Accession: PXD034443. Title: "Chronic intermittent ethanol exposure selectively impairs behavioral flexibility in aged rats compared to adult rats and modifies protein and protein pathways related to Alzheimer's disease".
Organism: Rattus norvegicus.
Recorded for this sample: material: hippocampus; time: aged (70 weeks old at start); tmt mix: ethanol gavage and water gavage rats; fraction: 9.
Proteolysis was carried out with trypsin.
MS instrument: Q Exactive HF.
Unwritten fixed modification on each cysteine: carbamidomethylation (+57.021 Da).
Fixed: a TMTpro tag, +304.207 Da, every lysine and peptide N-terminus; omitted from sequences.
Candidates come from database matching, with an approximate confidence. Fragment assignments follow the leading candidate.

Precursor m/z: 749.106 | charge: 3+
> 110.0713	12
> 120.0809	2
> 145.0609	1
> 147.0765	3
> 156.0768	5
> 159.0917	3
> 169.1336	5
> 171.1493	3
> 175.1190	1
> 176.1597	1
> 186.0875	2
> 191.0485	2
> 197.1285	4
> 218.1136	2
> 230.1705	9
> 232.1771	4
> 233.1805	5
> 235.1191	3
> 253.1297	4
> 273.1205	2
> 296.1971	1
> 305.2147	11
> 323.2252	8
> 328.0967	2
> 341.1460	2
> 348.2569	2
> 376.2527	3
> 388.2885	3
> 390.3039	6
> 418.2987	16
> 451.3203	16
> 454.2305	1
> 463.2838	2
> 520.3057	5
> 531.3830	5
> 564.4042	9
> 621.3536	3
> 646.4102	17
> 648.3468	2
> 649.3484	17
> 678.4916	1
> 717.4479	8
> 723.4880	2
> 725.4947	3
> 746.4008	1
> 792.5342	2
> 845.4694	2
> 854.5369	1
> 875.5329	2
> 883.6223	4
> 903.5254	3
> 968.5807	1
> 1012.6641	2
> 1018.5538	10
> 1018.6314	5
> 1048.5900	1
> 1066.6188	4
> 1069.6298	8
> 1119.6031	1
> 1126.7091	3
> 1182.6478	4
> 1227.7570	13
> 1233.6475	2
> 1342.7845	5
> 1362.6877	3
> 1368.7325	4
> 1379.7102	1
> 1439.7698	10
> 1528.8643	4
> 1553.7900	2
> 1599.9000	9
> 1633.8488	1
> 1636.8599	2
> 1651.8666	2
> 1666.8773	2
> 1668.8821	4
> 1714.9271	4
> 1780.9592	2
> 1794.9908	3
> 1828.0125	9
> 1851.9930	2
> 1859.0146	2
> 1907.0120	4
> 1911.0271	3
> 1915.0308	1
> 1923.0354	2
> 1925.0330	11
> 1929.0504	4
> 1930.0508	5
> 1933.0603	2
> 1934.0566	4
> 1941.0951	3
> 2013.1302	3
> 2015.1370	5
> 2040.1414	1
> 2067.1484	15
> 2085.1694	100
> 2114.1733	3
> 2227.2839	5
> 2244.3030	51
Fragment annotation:
y1 +K 451.3203
y2 +K 883.6223
y3 +E 1012.6641
y4 +N 1126.7091
y5 +T 1227.7570
y6 +D 1342.7845
y7 +W 1528.8643
y8 +A 1599.9000
y9 +D 1714.9271
y10 +L 1828.0125
b1 +I 418.2987
b2 +L 531.3830
b3 +D 646.4102
b4 +A 717.4479
b5 +W 903.5254
b6 +D 1018.5538
b7 +T 1119.6031
b8 +N 1233.6475
b9 +E 1362.6877
b10 +K 1794.9908
a1 390.3039
a5 875.5329
imm. W 159.0917
whole tag 305.2147
Call: ILDAWDTNEKK (confidence 0.99)
Mods: only the fixed ones
Molecular formula: C83[13C]21H168N18[15N]6O29
Calculated mass: 2244.2936 Da
Cleavages seen: 10 of 10
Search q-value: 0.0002
Source protein: Protein phosphatase 6, regulatory subunit 3 (Ppp6r3, A0ABK0LZ23)
Measured neutral mass: 2244.296 Da
Order taken from the database: none